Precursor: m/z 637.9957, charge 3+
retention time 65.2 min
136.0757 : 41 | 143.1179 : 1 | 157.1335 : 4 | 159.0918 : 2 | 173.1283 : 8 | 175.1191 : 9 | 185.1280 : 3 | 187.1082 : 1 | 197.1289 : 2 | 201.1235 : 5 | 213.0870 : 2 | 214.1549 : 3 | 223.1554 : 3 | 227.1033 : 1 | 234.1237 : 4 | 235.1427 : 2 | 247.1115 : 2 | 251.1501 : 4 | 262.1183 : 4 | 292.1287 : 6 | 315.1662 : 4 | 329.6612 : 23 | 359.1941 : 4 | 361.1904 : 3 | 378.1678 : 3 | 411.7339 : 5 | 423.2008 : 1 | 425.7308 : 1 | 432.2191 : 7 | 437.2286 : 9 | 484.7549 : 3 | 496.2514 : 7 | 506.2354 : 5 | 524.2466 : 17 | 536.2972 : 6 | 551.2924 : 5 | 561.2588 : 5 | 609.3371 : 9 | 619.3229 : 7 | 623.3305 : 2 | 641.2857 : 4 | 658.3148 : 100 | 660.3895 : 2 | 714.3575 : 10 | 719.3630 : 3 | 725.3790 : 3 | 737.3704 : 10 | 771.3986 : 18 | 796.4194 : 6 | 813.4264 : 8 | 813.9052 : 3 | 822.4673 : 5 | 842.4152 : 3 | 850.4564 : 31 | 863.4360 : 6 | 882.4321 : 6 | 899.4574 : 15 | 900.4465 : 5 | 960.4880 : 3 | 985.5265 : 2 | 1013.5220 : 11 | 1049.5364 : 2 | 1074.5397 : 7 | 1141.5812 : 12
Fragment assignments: 136.0757 Imm-Y; 159.0918 Imm-W; 175.1191 y1; 187.1082 internal-VS; 227.1033 internal-PE; 292.1287 internal-YQ; 315.1662 internal-SNL; 329.6612 y5²⁺; 425.7308 b7²⁺; 432.2191 y3; 437.2286 b3; 536.2972 b4; 561.2588 y4; 619.3229 b10-NH3²⁺; 623.3305 b5; 641.2857 y5-NH3; 658.3148 y5; 719.3630 b6-H2O; 737.3704 b6; 771.3986 y6; 850.4564 b7; 882.4321 y7-NH3; 899.4574 y7; 985.5265 a8; 1013.5220 b8; 1141.5812 b9
Possible peptides:
1. IWHVSNLYQIPEQER 0.98
Mods: none
Theoretical neutral mass: 1910.9639 Da
Mass error: +0.7 ppm
Backbone bonds with an ion: 11 of 14
Species: Paracoccus denitrificans
Residues the ladder does not order: I1-H3, Q13-E14

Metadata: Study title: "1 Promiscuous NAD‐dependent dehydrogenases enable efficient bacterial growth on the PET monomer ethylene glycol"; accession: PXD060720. Organism: Paracoccus denitrificans SD1. Sample details: material: cells. Proteins were digested with trypsin. Which instrument and fragmentation? Orbitrap Exploris 480 and HCD.